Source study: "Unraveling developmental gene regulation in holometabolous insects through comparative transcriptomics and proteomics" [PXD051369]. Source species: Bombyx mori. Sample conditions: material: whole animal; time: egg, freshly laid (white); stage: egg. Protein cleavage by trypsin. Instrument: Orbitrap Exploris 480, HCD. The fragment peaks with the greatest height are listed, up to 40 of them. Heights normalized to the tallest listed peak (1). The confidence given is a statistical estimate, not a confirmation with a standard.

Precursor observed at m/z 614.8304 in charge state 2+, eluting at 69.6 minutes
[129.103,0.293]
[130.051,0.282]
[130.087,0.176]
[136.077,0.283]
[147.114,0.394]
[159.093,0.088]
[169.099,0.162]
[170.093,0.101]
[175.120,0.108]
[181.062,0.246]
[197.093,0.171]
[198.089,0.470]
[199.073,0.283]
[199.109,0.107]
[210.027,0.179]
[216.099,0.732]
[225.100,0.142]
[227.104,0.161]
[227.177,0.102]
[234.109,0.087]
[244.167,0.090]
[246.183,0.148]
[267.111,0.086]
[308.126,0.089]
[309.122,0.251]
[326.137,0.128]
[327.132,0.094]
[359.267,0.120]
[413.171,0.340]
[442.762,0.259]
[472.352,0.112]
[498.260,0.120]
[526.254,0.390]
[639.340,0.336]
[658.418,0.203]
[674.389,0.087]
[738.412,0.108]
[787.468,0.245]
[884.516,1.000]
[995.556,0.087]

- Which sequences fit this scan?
  (+42.01)-SSQPEGEIIVK
How sure: confident

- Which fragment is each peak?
  129.103 is y1-H2O, 130.051 is b1, 130.087 is y1-NH3, 147.114 is y1, 199.073 is b2-H2O, 246.183 is y2, 327.132 is b3-H2O, 359.267 is y3, 413.171 is int PEGE, 442.762 is y8 2+, 472.352 is y4, 526.254 is int PEGEI, 639.340 is int PEGEII, 658.418 is y6, 787.468 is y7, 884.516 is y8, 995.556 is y9-NH3

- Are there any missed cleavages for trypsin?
  None.

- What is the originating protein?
  Uncharacterized protein (A0A8R1WJ16), residues 2 to 12.

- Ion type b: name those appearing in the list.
  b1.